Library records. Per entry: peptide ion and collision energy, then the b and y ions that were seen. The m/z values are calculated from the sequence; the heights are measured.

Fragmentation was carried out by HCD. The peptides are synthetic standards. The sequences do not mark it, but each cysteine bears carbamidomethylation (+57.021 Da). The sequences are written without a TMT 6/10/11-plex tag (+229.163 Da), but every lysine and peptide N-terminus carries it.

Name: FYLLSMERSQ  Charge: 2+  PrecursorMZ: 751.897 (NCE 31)
147.076 17 y1
234.108 37 y2
377.239 100 b1
390.210 48 y3
519.252 7 y4
540.302 72 b2
635.347 95 b8^2+
650.293 10 y5
653.386 71 b3
678.863 45 b9^2+
737.325 58 y6
766.470 70 b4
850.409 44 y7
853.502 40 b5
963.493 41 y8
984.543 16 b6
1113.585 26 b7
1126.556 59 y9

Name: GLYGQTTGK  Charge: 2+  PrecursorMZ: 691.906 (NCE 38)
287.192 54 b1
376.276 69 y1
400.276 100 b2
433.297 62 y2
534.345 38 y3
563.339 69 b3
620.361 31 b4
635.393 54 y4
748.419 38 b5
763.451 23 y5
820.473 69 y6
849.467 23 b6
950.514 23 b7
983.536 54 y7
1007.536 8 b8

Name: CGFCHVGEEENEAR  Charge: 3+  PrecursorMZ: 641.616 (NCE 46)
175.119 48 y1
246.156 41 y2
375.199 5 y3
390.201 32 b1
446.194 7 b5^2+
447.222 79 b2
489.242 13 y4
524.239 2 b7^2+
588.760 1 b8^2+
594.291 100 b3
618.284 12 y5
747.327 11 y6
754.321 71 b4
876.369 5 y7
891.380 4 b5
933.391 37 y8
1032.459 11 y9

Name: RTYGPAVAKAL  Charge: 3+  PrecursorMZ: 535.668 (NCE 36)
132.102 15 y1
193.639 5 b1^2+
203.139 12 y2
354.206 22 b4^2+
402.732 37 b5^2+
438.250 76 b6^2+
487.319 6 b2
487.785 53 b7^2+
523.303 43 b8^2+
560.397 57 y3
631.434 100 y4
650.382 7 b3
701.932 20 b9^2+
707.404 10 b4
730.502 38 y5
801.540 20 y6
875.494 25 b6
898.592 13 y7
974.562 9 b7

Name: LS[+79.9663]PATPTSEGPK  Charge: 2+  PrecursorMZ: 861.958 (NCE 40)
343.254 63 b1
376.276 52 y1
472.766 2 y7^2+
473.328 62 y2
510.253 7 b2
530.350 100 y3
659.393 22 y4
678.343 4 b4
746.425 22 y5
847.472 11 y6
944.525 53 y7
1045.573 8 y8
1116.610 5 y9
1213.663 15 y10

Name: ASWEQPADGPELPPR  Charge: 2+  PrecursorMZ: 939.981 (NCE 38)
175.119 12 y1
272.172 5 y2
301.207 25 b1
369.224 35 y3
388.239 29 b2
482.309 31 y4
574.319 13 b3
611.351 2 y5
703.361 31 b4
708.404 4 y6
765.425 100 y7
831.420 29 b5
880.452 3 y8
928.473 1 b6
951.489 2 y9
999.510 3 b7
1048.542 14 y10
1114.537 16 b8
1171.558 3 b9
1176.601 2 y11
1305.643 2 y12
1397.653 2 b11
1491.723 2 y13
1510.738 1 b12
1578.755 2 y14

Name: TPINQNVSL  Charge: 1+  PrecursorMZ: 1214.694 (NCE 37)
219.134 2 y2
331.218 100 b1
428.271 4 b2
541.355 28 b3
655.398 31 b4
783.456 21 b5
884.484 2 y8
897.499 34 b6
996.568 6 b7
1083.600 2 b8

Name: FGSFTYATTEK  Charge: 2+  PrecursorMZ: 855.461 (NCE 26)
376.276 100 y1
377.239 62 b1
434.260 24 b2
505.318 27 y2
521.292 37 b3
606.366 35 y3
668.361 44 b4
707.414 53 y4
769.408 44 b5
778.451 62 y5
932.472 46 b6
941.514 48 y6
1003.509 41 b7
1042.562 46 y7
1104.556 27 b8
1189.630 28 y8
1205.604 14 b9
1276.662 19 y9
1333.684 59 y10
1334.647 63 b10

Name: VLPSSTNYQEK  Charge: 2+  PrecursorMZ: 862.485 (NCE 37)
329.239 100 b1
376.276 28 y1
442.323 61 b2
505.318 18 y2
539.375 1 b3
626.407 5 b4
633.377 17 y3
641.827 2 y9^2+
698.370 1 y10^2+
713.440 4 b5
796.440 14 y4
814.487 3 b6
910.483 11 y5
928.530 8 b7
1011.531 6 y6
1091.593 4 b8
1098.563 7 y7
1185.595 8 y8
1219.652 4 b9
1282.648 44 y9
1348.695 3 b10
1395.732 13 y10

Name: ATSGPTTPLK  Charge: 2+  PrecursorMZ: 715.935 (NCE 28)
301.207 57 b1
376.276 60 y1
402.255 40 b2
489.287 35 b3
489.360 2 y2
546.308 39 b4
565.835 3 y9^2+
586.413 100 y3
687.460 16 y4
744.409 15 b6
845.457 44 b7
885.561 26 y6
942.582 19 y7
1029.614 14 y8
1055.593 11 b9
1130.662 20 y9